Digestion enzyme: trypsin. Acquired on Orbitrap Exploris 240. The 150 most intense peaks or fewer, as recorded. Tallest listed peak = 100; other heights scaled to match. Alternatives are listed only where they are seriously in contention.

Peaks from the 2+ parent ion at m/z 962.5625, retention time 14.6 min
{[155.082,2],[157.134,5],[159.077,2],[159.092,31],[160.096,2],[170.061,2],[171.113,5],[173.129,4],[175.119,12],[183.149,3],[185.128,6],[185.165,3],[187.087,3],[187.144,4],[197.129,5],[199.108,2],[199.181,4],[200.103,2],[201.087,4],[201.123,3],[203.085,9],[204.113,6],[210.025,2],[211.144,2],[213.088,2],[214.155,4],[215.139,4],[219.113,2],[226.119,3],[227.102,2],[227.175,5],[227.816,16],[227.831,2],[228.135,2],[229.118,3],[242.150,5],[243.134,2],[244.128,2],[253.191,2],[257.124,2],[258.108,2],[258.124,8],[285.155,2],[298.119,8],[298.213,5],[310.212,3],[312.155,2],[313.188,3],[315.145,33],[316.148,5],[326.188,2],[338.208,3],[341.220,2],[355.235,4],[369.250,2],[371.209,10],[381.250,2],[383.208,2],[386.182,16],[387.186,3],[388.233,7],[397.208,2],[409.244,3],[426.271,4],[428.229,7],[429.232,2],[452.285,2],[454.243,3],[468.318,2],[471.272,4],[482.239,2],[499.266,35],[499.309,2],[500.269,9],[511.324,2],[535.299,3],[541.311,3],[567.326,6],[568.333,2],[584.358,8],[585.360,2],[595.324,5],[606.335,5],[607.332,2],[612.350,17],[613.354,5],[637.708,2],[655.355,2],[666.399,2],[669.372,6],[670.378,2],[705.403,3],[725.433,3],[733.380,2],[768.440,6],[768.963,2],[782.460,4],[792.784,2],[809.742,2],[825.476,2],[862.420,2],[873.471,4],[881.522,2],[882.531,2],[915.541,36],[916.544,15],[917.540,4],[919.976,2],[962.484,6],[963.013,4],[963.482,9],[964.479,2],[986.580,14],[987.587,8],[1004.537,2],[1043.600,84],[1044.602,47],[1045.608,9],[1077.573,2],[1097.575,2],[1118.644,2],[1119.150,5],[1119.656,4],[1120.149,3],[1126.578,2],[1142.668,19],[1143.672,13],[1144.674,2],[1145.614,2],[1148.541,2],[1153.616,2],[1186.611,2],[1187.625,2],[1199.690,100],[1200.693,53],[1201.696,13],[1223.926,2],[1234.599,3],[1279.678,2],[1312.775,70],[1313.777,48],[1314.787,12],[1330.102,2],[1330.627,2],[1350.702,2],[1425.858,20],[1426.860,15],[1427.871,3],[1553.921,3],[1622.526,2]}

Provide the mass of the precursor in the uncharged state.
1923.110 Da, found by subtracting 1.00728 from the m/z and multiplying the difference by 2.

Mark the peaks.
175.119: y1 +R, 535.299: y5, 606.335: y6 +A, 705.403: y7 +V, 915.541: y9 +PI, 986.580: y10 +A, 1043.600: y11 +G, 1142.668: y12 +V, 1199.690: y13 +G, 1312.775: y14 +I, 1425.858: y15 +I, 1553.921: y16 +Q, 185.128: b2 +LA, 371.209: b3 +W, 499.266: b4 +Q, 612.350: b5 +I, 725.433: b6 +I, 782.460: b7 +G, 881.522: b8 +V, 482.239: b4-NH3, 595.324: b5-NH3, 157.134: a2, 471.272: a4, 584.358: a5, 171.113: internal IG, 183.149: internal PI-CO, 199.181: internal II-CO, 211.144: internal PI, 214.155: internal QI-CO, 219.113: internal AF, 226.119: internal GAP, 227.175: internal II, 228.135: internal VGA, 242.150: internal QI, 258.124: internal AW, 285.155: internal GVGA, 310.212: internal PIV, 315.145: internal WQ, 355.235: internal QII, 381.250: internal APIV, 386.182: internal AWQ, 428.229: internal WQI, 452.285: internal PIVAA, 541.311: internal WQII, 159.092: Imm-W, 160.096: Imm-W+i, 316.148: internal WQ+i, 387.186: internal AWQ+i, 429.232: internal WQI+i, 500.269: b4+i, 585.360: a5+i, 613.354: b5+i, 882.531: b8+i, 916.544: y9+i, 917.540: y9+2i, 987.587: y10+i, 1044.602: y11+i, 1045.608: y11+2i, 1143.672: y12+i, 1144.674: y12+2i, 1200.693: y13+i, 1201.696: y13+2i, 1313.777: y14+i, 1314.787: y14+2i, 1426.860: y15+i, 1427.871: y15+2i

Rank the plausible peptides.
LAWQIIGVGAPIVAAFAAR [0.99]

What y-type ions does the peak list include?
y1, y5, y6, y7, y9, y10, y11, y12, y13, y14, y15 and y16.

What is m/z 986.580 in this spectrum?
The signal at m/z 986.580 corresponds to y10, namely the last 10 residues (APIVAAFAAR), charge 1+.